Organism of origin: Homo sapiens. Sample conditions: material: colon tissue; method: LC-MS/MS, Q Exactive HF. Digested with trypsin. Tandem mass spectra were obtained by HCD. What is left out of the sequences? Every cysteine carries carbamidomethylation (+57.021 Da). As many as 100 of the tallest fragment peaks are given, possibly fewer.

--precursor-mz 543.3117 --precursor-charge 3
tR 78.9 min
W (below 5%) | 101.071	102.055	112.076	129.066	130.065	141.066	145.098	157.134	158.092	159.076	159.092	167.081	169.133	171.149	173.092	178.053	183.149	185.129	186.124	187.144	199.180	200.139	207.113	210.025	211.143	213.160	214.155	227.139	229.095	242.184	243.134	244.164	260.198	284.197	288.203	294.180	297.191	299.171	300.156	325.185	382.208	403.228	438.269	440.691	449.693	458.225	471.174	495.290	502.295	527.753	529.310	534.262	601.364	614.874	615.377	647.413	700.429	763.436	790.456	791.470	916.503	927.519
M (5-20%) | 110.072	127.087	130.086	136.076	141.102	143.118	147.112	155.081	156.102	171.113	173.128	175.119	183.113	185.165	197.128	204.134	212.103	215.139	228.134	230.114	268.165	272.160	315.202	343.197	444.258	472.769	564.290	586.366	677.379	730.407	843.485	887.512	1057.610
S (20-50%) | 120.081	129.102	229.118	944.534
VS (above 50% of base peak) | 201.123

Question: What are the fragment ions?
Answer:
GP-CO internal	127.087
TG-H2O internal	141.066
GL-CO internal	143.118
AT-CO internal	145.098
GP internal	155.081
IA-CO internal	157.134
y1-NH3	158.092
TG internal	159.076
GL internal	171.113
AT internal	173.092
y1	175.119
PL-CO internal	183.149
IA internal	185.129
IT-CO internal	187.144
IT-H2O internal	197.128
a2	201.123
PL internal	211.143
ATG-H2O internal	212.103
IT internal	215.139
b2	229.118
ATG internal	230.114
IGP internal	268.165
a3	272.160
GLI internal	284.197
b3	300.156
IATG internal	343.197
y7^2	444.258
b5	458.225
y8^2	472.769
y9^2	529.310
y4	564.290
y5	677.379
y6	790.456
y7	887.512
y8-NH3	927.519
y8	944.534
y9	1057.610

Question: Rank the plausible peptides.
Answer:
  DIATGLIGPLITCKR 99%